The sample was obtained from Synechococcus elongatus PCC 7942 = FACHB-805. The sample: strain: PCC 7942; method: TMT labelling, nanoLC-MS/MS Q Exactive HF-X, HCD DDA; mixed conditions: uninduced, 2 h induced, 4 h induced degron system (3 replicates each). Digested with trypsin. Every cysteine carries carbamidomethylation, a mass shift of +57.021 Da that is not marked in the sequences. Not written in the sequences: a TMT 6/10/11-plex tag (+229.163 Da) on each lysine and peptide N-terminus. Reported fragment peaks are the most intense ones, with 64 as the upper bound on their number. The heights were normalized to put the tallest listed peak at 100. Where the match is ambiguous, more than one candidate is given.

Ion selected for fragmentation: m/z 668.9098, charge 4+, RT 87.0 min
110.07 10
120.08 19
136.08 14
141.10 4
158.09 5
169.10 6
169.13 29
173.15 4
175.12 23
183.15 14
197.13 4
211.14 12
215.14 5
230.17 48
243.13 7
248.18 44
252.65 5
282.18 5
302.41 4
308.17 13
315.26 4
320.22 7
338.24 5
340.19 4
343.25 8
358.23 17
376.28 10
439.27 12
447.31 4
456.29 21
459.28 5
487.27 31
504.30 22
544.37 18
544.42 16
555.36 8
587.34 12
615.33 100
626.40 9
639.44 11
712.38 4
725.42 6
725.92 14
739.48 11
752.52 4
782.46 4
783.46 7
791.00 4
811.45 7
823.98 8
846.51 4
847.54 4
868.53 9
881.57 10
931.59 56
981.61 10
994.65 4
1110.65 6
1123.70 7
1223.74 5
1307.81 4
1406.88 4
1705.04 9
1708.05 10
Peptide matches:
1. QEQPVPALKLEIELAVPLAR [99%]
Modifications: only the fixed ones | Chemical formula: C117[13C]8H212N28[15N]2O33 | Precursor mass error: +2.2 ppm | Matched intensity: 65% | Backbone bonds with an ion: 16 of 19 | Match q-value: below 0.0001 | Protein match: Homoserine kinase (thrB, Q31N99) | Protein positions: 72-91 | Organism: Synechococcus elongatus | Measured neutral mass: 2671.610 Da | Residues whose order the peaks leave open: P6-A7, P17-A19
Fragment ions: internal-PA-CO 141.10, y1-NH3 158.09, internal-PA 169.10, internal-PV-CO 169.13, y1 175.12, internal-PL-CO 183.15, internal-PV 197.13, internal-PL 211.14, internal-LE-CO 215.14, whole tag 230.17, internal-LE 243.13, internal-PAL 282.18, b1 358.23, y4-NH3 439.27, y4 456.29, a2 459.28, b2 487.27, y5 555.36, a3 587.34, b3 615.33, y6 626.40, internal-PALK 639.44, b4 712.38, y7 739.48, internal-PALKL 752.52, a5 783.46, y12++ 791.00, b5 811.45, b11++ 846.51, y13++ 847.54, y8 868.53, internal-PALKLE 881.57, y15++ 931.59, y9 981.61, y10 1110.65, y11 1223.74